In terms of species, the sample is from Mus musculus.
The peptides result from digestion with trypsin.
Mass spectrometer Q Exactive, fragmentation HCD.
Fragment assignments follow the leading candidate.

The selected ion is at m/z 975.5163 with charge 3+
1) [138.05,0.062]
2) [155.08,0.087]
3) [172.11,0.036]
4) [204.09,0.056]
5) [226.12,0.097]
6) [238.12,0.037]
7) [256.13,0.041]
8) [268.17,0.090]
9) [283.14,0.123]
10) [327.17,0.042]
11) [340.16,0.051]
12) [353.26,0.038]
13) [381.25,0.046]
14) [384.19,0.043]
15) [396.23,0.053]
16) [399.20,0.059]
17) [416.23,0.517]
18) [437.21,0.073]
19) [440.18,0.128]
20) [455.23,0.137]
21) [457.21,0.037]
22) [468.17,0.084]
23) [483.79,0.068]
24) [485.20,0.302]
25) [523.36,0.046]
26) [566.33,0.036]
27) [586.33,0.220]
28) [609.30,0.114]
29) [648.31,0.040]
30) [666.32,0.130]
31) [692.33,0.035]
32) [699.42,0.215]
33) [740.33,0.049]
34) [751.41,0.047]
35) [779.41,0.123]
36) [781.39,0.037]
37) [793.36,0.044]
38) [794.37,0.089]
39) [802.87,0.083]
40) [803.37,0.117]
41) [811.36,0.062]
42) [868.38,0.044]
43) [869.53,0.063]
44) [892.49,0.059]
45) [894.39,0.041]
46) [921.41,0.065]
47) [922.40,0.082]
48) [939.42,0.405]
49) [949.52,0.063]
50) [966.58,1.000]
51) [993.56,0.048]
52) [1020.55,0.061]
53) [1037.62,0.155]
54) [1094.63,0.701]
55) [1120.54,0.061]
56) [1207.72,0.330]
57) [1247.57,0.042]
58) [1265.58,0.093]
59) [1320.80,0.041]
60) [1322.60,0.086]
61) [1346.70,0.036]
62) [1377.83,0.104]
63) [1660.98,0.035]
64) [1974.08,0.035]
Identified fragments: 416.23 (y4), 586.33 (y6), 699.42 (y7), 869.53 (y9), 966.58 (y10), 483.79 (y10²⁺), 1037.62 (y11), 1094.63 (y12), 1207.72 (y13), 1320.80 (y14), 1377.83 (y15), 993.56 (y22²⁺), 485.20 (b5), 740.33 (b8), 811.36 (b9), 868.38 (b10), 939.42 (b11), 1265.58 (b15), 1322.60 (b16), 399.20 (y4-NH3), 793.36 (b9-H2O), 921.41 (b11-H2O), 1247.57 (b15-H2O), 457.21 (a5), 155.08 (internal-PG), 226.12 (internal-PQ), 238.12 (internal-PGT-H2O), 256.13 (internal-PGT), 268.17 (internal-PGI), 283.14 (internal-GPQ), 327.17 (internal-PGTA), 340.16 (internal-GPQG), 381.25 (internal-PGIL), 384.19 (internal-PGTAG), 396.23 (internal-PQGL), 455.23 (internal-PGTAGA), 566.33 (internal-PQGLLG)
Peptide: [Carbamidomethyl]-GPSGEPGTAGAPGTAGPQGLLGAPGILGLPGSR
Probability correct: 25%
Alternatives: GPSGE[Carbamidomethyl]PGTAGAPGTAGPQGLLGAPGILGLPGSR 25%; anything else 50%
These differ only in where the modification sits.